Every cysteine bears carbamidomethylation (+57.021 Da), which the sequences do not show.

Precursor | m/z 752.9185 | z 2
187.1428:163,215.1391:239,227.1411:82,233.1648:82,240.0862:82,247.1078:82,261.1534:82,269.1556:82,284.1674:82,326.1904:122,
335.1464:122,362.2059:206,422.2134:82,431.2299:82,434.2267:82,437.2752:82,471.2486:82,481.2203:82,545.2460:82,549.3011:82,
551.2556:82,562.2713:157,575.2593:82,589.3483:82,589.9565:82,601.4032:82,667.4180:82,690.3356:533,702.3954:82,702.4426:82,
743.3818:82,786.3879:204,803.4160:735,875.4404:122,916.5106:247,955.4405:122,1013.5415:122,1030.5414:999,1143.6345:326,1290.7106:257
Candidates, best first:
- TIFINLLQQVCR 99%
Elemental formula: C67H113N19O18S
Monoisotopic mass: 1503.8232 Da
Matched intensity: 66%
Residues whose order the peaks leave open: Q9-V10, C11-R12
Ion assignments: 335.15 is y2, 562.27 is y4, 690.34 is y5, 803.42 is y6, 916.51 is y7, 1030.54 is y8, 1143.63 is y9, 1290.71 is y10, 702.40 is y11²⁺, 215.14 is b2, 362.21 is b3, 545.25 is y4-NH3, 786.39 is y6-NH3, 187.14 is a2

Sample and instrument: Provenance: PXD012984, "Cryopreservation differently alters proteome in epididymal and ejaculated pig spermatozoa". Organism(s): Sus scrofa domesticus. Sample conditions: material: spermatozoa. Protease: trypsin. Which instrument? TripleTOF 5600.